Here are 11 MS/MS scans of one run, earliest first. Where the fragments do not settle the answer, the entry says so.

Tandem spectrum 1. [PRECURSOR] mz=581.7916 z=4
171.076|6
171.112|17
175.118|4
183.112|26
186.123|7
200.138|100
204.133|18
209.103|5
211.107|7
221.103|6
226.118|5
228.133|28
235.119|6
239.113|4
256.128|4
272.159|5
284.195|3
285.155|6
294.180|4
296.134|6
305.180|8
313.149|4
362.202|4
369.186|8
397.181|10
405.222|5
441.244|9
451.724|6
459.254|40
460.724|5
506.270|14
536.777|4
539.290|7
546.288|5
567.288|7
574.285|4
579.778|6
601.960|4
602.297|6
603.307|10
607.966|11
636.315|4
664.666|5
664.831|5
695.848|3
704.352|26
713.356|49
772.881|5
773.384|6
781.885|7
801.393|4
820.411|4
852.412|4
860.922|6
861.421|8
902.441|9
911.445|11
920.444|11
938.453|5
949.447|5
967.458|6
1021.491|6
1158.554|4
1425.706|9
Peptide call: NLGITSAHPGLH[+57.0215]MSFTGSPGTGK
Match confidence: 0.15
Lower-ranked matches: NLGITSAH[+57.0215]PGLHMSFTGSPGTGK (prob. 0.15); NLGITSAHPGLHM[+57.0215]SFTGSPGTGK (prob. 0.05); other (prob. 0.65)
The peaks do not settle the modification site.
Neutral mass: 2323.137 Da
Peak annotations, assuming the first: 200.138 = a2; 459.254 = y5; 228.133 = b2; 704.352 = y8; 204.133 = y2; 171.112 = int(LG); 920.444 = y10-H2O; 397.181 = int(TSAH); 603.307 = y7; 441.244 = y5-H2O; 305.180 = y3; 861.421 = b16(2+); 211.107 = b2-NH3; 186.123 = y2-H2O; 285.155 = b3; 296.134 = int(SAH); 235.119 = int(HP); 546.288 = y6; 405.222 = int(HPGL); 460.724 = y10-H2O(2+); 938.453 = y10; 209.103 = int(AH); 272.159 = int(GIT); 362.202 = y4; 852.412 = b16-H2O(2+); 313.149 = int(PGTG); 256.128 = int(PGT); 284.195 = int(LGI)

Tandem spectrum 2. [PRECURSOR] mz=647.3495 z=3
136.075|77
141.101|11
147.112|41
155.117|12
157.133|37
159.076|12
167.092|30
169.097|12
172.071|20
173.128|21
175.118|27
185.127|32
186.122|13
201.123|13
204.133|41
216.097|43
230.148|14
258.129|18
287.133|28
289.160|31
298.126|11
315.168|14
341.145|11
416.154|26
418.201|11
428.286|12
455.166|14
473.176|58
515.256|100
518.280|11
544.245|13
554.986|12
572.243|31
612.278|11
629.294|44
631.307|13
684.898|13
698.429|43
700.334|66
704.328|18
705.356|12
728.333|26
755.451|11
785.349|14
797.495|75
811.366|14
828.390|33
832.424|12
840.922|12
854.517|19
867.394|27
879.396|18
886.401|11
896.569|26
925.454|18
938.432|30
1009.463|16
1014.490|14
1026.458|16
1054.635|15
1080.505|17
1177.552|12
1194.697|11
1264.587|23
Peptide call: YDH[+57.0215]VGVGTGTVVNRPAIK
Match confidence: 0.40
Lower-ranked matches: YD[+57.0215]HVGVGTGTVVNRPAIK (prob. 0.20); [+57.0215]-YDHVGVGTGTVVNRPAIK (prob. 0.10); other (prob. 0.30)
The peaks do not settle the modification site.
Neutral mass: 1939.027 Da
Peak annotations, assuming the first: 136.075 = Imm-Y; 797.495 = y7; 700.334 = a6; 473.176 = b3; 698.429 = y6; 216.097 = int(GTG); 147.112 = y1; 572.243 = b4; 728.333 = b6; 896.569 = y8; 1026.458 = b10-H2O; 1054.635 = y10; 455.166 = b3-H2O; 785.349 = b7; 544.245 = a4; 684.898 = y14(2+); 428.286 = y4; 840.922 = b16(2+); 1194.697 = y12-H2O; 886.401 = b8

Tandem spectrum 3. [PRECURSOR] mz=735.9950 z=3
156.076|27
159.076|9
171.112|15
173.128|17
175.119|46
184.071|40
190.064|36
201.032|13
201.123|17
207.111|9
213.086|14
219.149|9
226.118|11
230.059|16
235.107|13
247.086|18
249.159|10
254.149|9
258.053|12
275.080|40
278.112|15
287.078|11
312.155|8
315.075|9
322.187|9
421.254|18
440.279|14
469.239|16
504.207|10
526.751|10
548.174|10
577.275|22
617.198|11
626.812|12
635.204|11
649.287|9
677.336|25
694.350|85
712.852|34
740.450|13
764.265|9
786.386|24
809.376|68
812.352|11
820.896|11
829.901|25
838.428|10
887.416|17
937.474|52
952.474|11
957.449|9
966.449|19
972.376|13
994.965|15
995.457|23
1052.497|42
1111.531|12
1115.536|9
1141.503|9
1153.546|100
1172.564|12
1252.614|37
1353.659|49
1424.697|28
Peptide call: [+57.0215]-C[+57.0215]GGTDSFATVTDKDGSEVFR
Match confidence: 0.70
Lower-ranked matches: other (prob. 0.30)
Neutral mass: 2204.963 Da
Peak annotations: 1153.546 = y10; 694.350 = y6; 809.376 = y7; 937.474 = y8; 1353.659 = y12; 175.119 = y1; 1052.497 = y9; 275.080 = b2; 1252.614 = y11; 190.064 = a1; 712.852 = y13(2+); 1424.697 = y13; 829.901 = y15(2+); 677.336 = y12(2+); 786.386 = y14(2+); 577.275 = y10(2+); 966.449 = y18(2+); 421.254 = y3; 247.086 = a2; 173.128 = int(TV-CO); 201.123 = int(TV); 887.416 = y16(2+); 469.239 = y8(2+); 994.965 = y19(2+); 235.107 = int(SF); 626.812 = y11(2+); 635.204 = b6; 617.198 = b6-H2O; 820.896 = y15-H2O(2+); 548.174 = b5; 526.751 = y9(2+); 322.187 = y2; 764.265 = b7-H2O; 207.111 = int(SF-CO); 957.449 = y18-H2O(2+); 159.076 = int(GT)

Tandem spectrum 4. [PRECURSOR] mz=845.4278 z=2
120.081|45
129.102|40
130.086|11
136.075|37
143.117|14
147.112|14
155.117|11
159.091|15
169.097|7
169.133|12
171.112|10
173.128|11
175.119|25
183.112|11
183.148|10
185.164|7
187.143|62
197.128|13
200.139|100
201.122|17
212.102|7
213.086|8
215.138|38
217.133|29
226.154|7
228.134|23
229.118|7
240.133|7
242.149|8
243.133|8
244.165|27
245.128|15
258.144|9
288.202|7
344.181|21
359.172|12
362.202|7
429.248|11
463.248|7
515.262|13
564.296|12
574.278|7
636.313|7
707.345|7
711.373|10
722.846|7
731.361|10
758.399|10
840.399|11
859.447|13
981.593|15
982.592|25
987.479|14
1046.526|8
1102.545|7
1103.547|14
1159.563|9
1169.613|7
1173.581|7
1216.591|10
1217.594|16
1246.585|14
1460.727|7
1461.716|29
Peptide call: TIEVSTAFEFTTSQK isolated at M+1
Match confidence: 0.99
PTMs: none
Elemental formula: C75H117N17O27
Share of listed intensity explained: 33%
Source protein: ATP synthase subunit delta, chloroplastic (atpD, A0T0F0)
Protein positions: 113-127
Neutral mass: 1688.841 Da (M+1 peak)
Residues whose order the peaks leave open: T1-I2, T6-A7, S13-Q14
Peak annotations: 187.143 = a2; 120.081 = Imm-F; 129.102 = y1-H2O; 215.138 = b2; 344.181 = b3; 147.112 = y1; 987.479 = y8; 1246.585 = y11; 197.128 = b2-H2O; 564.296 = y5; 840.399 = y7; 130.086 = y1-NH3; 711.373 = y6; 1159.563 = y10; 258.144 = y2-NH3; 463.248 = y4; 362.202 = y3

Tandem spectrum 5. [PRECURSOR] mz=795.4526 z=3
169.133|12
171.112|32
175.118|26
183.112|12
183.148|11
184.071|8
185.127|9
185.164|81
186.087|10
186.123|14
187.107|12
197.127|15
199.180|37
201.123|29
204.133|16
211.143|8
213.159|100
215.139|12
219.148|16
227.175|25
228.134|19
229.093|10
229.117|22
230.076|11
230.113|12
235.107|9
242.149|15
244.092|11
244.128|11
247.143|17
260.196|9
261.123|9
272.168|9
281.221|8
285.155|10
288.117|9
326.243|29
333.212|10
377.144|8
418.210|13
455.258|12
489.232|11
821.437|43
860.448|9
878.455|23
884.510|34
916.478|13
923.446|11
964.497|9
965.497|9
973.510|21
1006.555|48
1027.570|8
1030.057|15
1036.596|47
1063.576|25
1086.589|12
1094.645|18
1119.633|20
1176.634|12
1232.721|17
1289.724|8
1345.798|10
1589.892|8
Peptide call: VLLLNNEGE[+57.0215]ILIGKPYLDSVK
Match confidence: 0.35
Lower-ranked matches: VLLLNNE[+57.0215]GEILIGKPYLDSVK (prob. 0.35); other (prob. 0.30)
The peaks do not settle the modification site.
Neutral mass: 2383.336 Da
Peak annotations, assuming the first: 213.159 = b2; 185.164 = a2; 1006.555 = y9; 821.437 = y7; 326.243 = b3; 973.510 = y17(2+); 1119.633 = y10; 1232.721 = y11; 1030.057 = y18(2+); 916.478 = y16(2+); 455.258 = int(LLNN); 1086.589 = y19(2+); 489.232 = int(PYLD); 1345.798 = y12; 333.212 = y3; 964.497 = y17-H2O(2+)

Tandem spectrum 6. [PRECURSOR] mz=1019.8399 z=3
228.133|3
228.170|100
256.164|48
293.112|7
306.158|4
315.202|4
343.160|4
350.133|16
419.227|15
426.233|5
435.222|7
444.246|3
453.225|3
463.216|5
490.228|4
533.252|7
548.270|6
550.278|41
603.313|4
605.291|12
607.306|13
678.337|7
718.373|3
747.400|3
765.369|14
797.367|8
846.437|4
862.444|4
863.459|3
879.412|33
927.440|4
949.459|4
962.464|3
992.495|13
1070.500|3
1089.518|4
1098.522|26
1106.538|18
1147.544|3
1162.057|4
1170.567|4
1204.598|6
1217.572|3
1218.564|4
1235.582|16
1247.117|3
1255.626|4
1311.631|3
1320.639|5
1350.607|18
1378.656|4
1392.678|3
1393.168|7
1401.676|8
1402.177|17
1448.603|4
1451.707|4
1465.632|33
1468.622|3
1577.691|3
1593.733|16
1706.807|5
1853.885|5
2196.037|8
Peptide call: [+57.0215]-VVYEGLKGGLDFLKDDENINSQP[+15.9949]FMR
Match confidence: 0.35
Lower-ranked matches: [+57.0215]-VVYEGLKGGLDFLKDDENINSQPFM[+15.9949]R (prob. 0.05); other (prob. 0.60)
The peaks do not settle the modification site.
Neutral mass: 3056.498 Da
Peak annotations, assuming the first: 228.170 = a2; 256.164 = b2; 1402.177 = y24(2+)+i; 350.133 = int(YEG); 419.227 = b3; 605.291 = b5; 1401.676 = y24(2+); 1393.168 = y24-NH3(2+); 548.270 = b4; 463.216 = int(YEGL); 1255.626 = y22(2+); 306.158 = y2; 343.160 = int(GGLD); 1162.057 = y20-NH3(2+); 1170.567 = y20(2+); 1247.117 = y22-NH3(2+); 1311.631 = y23-NH3(2+); 1392.678 = y24-H2O(2+); 228.133 = int(GGL); 453.225 = y3; 718.373 = b6

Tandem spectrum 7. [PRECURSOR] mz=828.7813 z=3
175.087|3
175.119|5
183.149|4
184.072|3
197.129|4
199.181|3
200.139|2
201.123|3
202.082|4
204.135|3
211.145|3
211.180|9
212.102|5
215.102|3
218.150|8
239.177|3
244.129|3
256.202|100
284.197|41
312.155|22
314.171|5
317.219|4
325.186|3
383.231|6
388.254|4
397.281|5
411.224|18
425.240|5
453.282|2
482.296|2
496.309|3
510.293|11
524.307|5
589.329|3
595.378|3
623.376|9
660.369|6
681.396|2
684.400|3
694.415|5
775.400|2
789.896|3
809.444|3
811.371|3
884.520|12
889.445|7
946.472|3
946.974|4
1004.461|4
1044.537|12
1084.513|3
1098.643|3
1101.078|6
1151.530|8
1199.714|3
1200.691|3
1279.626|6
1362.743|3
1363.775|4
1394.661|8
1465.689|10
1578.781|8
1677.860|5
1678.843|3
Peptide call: [+57.0215]-LILPVDVVLADKFDNDANSAVAK
Match confidence: 0.70
Lower-ranked matches: other (prob. 0.30)
Neutral mass: 2483.322 Da
Peak annotations: 256.202 = a2; 284.197 = b2; 312.155 = int(PVD); 411.224 = int(PVDV); 1044.537 = y20(2+); 510.293 = int(PVDVV); 1465.689 = y14; 623.376 = int(PVDVVL); 1394.661 = y13; 1151.530 = y11; 218.150 = y2; 1578.781 = y15; 889.445 = y9; 1279.626 = y12; 660.369 = y7; 1101.078 = y21(2+); 425.240 = int(LPVD); 1677.860 = y16; 397.281 = b3; 314.171 = int(VDV); 197.129 = int(PV); 1004.461 = y10; 317.219 = y3; 202.082 = int(NS); 946.974 = y18(2+)+i; 183.149 = int(LP-CO); 388.254 = y4; 211.145 = int(LP); 184.072 = int(NS-H2O); 201.123 = y2-NH3; 215.102 = int(VD); 946.472 = y18(2+); 589.329 = y6; 244.129 = int(DK); 789.896 = y15(2+); 200.139 = y2-H2O; 775.400 = y8

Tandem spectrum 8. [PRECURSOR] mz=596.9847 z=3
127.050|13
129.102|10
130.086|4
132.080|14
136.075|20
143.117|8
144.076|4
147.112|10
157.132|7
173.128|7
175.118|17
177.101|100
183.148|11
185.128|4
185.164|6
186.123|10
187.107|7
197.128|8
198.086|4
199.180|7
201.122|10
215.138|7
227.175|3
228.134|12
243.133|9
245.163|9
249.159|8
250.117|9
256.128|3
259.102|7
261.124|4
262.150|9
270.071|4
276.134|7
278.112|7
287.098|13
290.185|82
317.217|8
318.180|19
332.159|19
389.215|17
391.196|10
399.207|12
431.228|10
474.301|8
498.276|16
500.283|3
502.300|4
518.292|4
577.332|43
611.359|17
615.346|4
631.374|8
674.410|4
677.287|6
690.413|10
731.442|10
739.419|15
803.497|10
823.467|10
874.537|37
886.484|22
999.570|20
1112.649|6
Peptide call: [+57.0215]-NDINYLLFQIVHSR
Match confidence: 0.50
Lower-ranked matches: ND[+57.0215]INYLLFQIVHSR (prob. 0.25); other (prob. 0.25)
The peaks do not settle the modification site.
Neutral mass: 1787.932 Da
Peak annotations, assuming the first: 886.484 = y7; 136.075 = Imm-Y; 999.570 = y8; 175.118 = y1; 611.359 = y5; 389.215 = int(LFQ); 498.276 = y4; 739.419 = y6; 287.098 = b2; 399.207 = y3; 391.196 = int(INY); 262.150 = y2; 259.102 = a2; 677.287 = b5; 1112.649 = y9; 144.076 = a1; 270.071 = b2-NH3; 502.300 = int(LLFQ); 500.283 = y8(2+)

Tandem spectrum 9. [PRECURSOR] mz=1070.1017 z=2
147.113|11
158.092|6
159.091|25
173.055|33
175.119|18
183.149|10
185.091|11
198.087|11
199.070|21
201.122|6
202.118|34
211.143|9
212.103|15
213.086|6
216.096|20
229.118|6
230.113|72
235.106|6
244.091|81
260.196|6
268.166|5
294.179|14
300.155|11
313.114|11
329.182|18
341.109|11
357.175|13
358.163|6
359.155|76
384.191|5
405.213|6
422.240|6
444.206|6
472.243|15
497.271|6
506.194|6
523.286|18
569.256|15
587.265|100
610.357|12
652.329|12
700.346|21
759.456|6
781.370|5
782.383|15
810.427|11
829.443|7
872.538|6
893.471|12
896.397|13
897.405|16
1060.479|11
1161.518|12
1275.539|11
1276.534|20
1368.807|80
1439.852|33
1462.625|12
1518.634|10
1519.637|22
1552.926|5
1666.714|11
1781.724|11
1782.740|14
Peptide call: [+57.0215]-TAELDIAPNATLLAETVVLK
Match confidence: 0.75
Lower-ranked matches: other (prob. 0.25)
Neutral mass: 2138.189 Da
Peak annotations: 587.265 = b5; 1368.807 = y13; 359.155 = b3; 230.113 = b2; 202.118 = a2; 1439.852 = y14; 700.346 = b6; 212.103 = b2-H2O; 472.243 = b4; 569.256 = b5-H2O; 610.357 = int(PNATLL); 147.113 = y1; 300.155 = int(DIA); 872.538 = y8; 201.122 = int(TV); 229.118 = int(LD); 497.271 = int(PNATL); 759.456 = y7; 260.196 = y2; 1552.926 = y15

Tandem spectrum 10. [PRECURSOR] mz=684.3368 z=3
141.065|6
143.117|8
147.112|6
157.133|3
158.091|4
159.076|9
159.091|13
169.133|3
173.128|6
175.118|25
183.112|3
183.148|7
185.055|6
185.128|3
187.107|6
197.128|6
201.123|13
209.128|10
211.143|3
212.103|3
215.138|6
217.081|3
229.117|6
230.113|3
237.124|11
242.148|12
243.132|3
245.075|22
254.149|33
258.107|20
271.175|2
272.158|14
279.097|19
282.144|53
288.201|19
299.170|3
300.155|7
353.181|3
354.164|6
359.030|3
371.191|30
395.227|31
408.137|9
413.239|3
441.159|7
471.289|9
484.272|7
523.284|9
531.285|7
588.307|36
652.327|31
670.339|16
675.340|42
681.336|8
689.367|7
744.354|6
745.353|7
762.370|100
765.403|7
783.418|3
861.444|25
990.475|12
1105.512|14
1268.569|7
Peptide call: E[+57.0215]ILQEIYDEVSSGNEIR
Match confidence: 0.55
Lower-ranked matches: [+57.0215]-EILQEIYDEVSSGNEIR (prob. 0.15); other (prob. 0.30)
The peaks do not settle the modification site.
Neutral mass: 2049.989 Da
Peak annotations, assuming the first: 762.370 = y7; 282.144 = b2-H2O; 675.340 = y6; 588.307 = y5; 395.227 = b3-H2O; 652.327 = b5-H2O; 371.191 = int(LQE); 861.444 = y8; 175.118 = y1; 245.075 = int(DE); 258.107 = int(QE); 288.201 = y2; 279.097 = int(YD); 670.339 = b5; 1105.512 = y10; 272.158 = a2; 201.123 = int(EV-CO); 990.475 = y9; 242.148 = int(LQ); 209.128 = y3(2+); 159.076 = a1; 523.284 = b4-H2O; 408.137 = int(YDE); 300.155 = b2; 1268.569 = y11; 745.353 = y7-NH3; 531.285 = y4; 484.272 = int(ILQE); 765.403 = b6-H2O; 215.138 = int(EI-CO); 187.107 = int(VS); 229.117 = int(EV); 744.354 = y7-H2O; 158.091 = y1-NH3; 783.418 = b6; 243.132 = int(EI); 217.081 = int(DE-CO); 230.113 = int(QE-CO); 353.181 = int(LQE-H2O); 413.239 = b3; 271.175 = y2-NH3

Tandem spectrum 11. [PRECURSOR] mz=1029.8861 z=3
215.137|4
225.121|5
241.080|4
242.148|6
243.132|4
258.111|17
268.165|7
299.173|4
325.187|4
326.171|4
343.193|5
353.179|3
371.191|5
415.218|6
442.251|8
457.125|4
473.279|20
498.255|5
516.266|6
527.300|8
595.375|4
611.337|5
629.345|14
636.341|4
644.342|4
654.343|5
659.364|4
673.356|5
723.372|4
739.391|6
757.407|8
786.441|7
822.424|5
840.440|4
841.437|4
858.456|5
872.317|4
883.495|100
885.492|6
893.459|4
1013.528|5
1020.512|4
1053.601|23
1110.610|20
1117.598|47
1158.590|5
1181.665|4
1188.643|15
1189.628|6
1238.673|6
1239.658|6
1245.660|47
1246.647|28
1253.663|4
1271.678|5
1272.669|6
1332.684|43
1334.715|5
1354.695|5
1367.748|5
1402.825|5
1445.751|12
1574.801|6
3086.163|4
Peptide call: ATLETLQTATQLLQELSGASFPLAEGAVAR isolated at M+1
Match confidence: 0.99
PTMs: none
Elemental formula: C135H224N36O46
Share of listed intensity explained: 68%
Source protein: Conserved oligomeric Golgi complex subunit 7 (PHATRDRAFT_43693, B7FT53)
Protein positions: 450-479
Neutral mass: 3086.636 Da (M+1 peak)
Residues whose order the peaks leave open: A1-E4, A9-Q11, L13-Q14, S20-F21, A24-E25, G26-R30
Peak annotations: 883.495 = y9; 1245.660 = y13; 1117.598 = y11; 1332.684 = y14; 473.279 = y5; 1188.643 = y12; 629.345 = b6; 1445.751 = y15; 757.407 = b7; 442.251 = y9(2+); 786.441 = y8; 268.165 = b3-H2O; 242.148 = int(LQ); 1574.801 = y16; 415.218 = b4; 739.391 = b7-H2O; 516.266 = b5; 1271.678 = b12; 858.456 = b8; 673.356 = y7; 371.191 = int(LQE); 498.255 = b5-H2O; 1158.590 = b11; 1013.528 = b10-NH3; 343.193 = int(TLQ); 611.337 = b6-H2O; 1367.748 = b13-NH3; 225.121 = int(LE-H2O); 243.132 = int(LE); 215.137 = int(TL); 1253.663 = b12-H2O; 841.437 = b8-NH3; 840.440 = b8-H2O; 325.187 = int(TLQ-H2O); 353.179 = int(LQE-H2O)

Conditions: The analysed material came from Phaeodactylum tricornutum. Cells grown in Mf medium, then 3 days iron-deficient ± 1 µM Ga(III)-DFCH; sonication with digitonin, acetone precipitation, trypsin digestion, ZipTip desalting; nanoLC C18 50 cm, 2 h gradient, Q Exactive Plus, HCD Top20 DDA. Sample conditions: material: cells. The protein sample was treated with trypsin for digestion. Instrument for these spectra: Q Exactive Plus.